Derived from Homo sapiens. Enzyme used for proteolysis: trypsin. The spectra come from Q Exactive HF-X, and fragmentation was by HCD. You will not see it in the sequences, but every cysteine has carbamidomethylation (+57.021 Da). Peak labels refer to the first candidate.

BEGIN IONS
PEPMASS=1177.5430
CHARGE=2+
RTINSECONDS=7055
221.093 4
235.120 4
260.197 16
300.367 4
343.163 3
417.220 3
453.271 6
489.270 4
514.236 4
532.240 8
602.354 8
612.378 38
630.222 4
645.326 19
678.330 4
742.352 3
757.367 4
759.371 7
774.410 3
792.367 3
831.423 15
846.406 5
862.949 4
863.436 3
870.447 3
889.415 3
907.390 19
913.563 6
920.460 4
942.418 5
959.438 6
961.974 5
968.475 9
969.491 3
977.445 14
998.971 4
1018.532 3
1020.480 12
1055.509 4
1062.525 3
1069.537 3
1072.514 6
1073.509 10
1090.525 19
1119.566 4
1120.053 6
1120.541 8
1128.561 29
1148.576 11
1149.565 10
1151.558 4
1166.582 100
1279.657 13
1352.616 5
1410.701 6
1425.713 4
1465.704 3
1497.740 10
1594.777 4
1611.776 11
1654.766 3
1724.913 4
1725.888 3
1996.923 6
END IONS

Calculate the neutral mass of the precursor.
2353.071 Da, from (m/z − 1.00728) × 2.

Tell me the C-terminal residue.
That is lysine (K).

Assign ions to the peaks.
260.197 y2 +IK; 489.270 y4 +ND; 602.354 y5 +I; 774.410 y7 +GD; 831.423 y8 +G; 968.475 y9 +H; 1069.537 y10 +T; 1166.582 y11 +P; 1279.657 y12 +I; 1410.701 y13 +M; 1497.740 y14 +S; 1611.776 y15 +N; 862.949 y16^2+ +L; 920.460 y17^2+ +D; 221.093 b2 +GY; 630.222 b5 +LT[Phospho]D; 757.367 y7-NH3; 1148.576 y11-H2O; 1149.565 y11-NH3; 1594.777 y15-NH3; 961.974 y18-H3PO4^2+; 417.220 b4-H3PO4; 532.240 b5-H3PO4; 645.326 b6-H3PO4; 759.371 b7-H3PO4; 846.406 b8-H3PO4; 977.445 b9-H3PO4; 1090.525 b10-H3PO4; 1654.766 b16-H3PO4; 1996.923 b19-H3PO4; 998.971 b19-H3PO4^2+; 1055.509 b20-H3PO4^2+; 1128.561 parent-H3PO4^2+; 343.163 internal DLN

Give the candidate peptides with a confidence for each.
GYLT[Phospho]DLNSMIPTHGGDINDIK
Reliability: very strong

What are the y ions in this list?
y2, y4, y5, y7, y8, y9, y10, y11, y12, y13, y14, y15, y16 and y17.

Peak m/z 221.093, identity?
That's b2 at m/z 221.093, in other words the first 2 residues (GY), charge 1+.

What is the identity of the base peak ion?
The signal at m/z 1166.582 corresponds to y11, namely the last 11 residues (PTHGGDINDIK), charge 1+.

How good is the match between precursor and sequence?
That is an error of +2.3 ppm, since the calculated m/z is 1177.5403.